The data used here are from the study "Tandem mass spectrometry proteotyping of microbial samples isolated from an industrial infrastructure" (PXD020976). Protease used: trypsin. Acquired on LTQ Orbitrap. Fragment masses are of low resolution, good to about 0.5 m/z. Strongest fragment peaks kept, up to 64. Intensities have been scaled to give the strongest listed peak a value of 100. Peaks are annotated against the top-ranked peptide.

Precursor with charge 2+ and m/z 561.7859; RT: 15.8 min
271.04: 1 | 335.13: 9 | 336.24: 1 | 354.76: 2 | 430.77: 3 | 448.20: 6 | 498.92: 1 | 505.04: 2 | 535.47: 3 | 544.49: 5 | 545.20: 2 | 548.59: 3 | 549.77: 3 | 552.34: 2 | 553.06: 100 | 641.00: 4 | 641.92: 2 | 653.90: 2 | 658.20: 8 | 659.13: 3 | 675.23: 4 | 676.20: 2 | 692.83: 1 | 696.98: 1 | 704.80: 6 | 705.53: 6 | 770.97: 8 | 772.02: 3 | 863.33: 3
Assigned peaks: 553.06 precursor-H2O 2+, 335.13 y3, 658.20 b6-NH3, 675.23 b6, 863.33 y8, 659.13 b6-NH3 M+1, 676.20 b6 M+1
Top hit: QMGMNIISTK (90%)
Calculated mass: 1121.5573 Da; Mass error: -0.0 ppm; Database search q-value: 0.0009; Measured neutral mass: 1121.557 Da